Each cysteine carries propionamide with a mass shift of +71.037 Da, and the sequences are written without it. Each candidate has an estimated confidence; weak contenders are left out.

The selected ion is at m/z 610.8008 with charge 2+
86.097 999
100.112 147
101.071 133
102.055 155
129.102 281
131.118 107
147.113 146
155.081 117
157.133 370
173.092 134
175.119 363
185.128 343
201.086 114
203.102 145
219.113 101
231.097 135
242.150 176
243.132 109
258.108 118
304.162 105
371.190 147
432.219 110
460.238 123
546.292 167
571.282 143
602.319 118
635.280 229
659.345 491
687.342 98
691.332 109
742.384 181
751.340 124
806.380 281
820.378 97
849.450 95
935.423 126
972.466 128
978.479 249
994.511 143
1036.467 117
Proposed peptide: LATEM(ox)GGLQER
Match confidence: 99%
Other contenders: n/a
Chemical formula: C49H85N15O19S | Calculated mass: 1219.5867 Da | Precursor error: +0.3 ppm | Precursor neutral mass: 1219.587 Da | Specificity: one end was not made by the enzyme | Order not shown by the fragments: L1-A2, G7-L8
Peak assignments: y1 +R = 175.119 | y2 +E = 304.162 | y3 +Q = 432.219 | y5 +GL = 602.319 | y6 +G = 659.345 | y7 +M(ox) = 806.380 | y8 +E = 935.423 | y9 +T = 1036.467 | b2 +LA = 185.128 | y7-64 = 742.384 | y9-64 = 972.466 | a2 = 157.133 | internal-AT-18 = 155.081 | internal-AT = 173.092 | internal-TE-28 = 203.102 | internal-TE = 231.097 | internal-LQ = 242.150 | internal-QE = 258.108 | internal-LQE = 371.190 | immonium L/I = 86.097 | immonium Q = 101.071 | immonium E = 102.055

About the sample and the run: Sample details: method: Q Exactive HF. The protease used was trypsin. The technique used to fragment the peptides was HCD.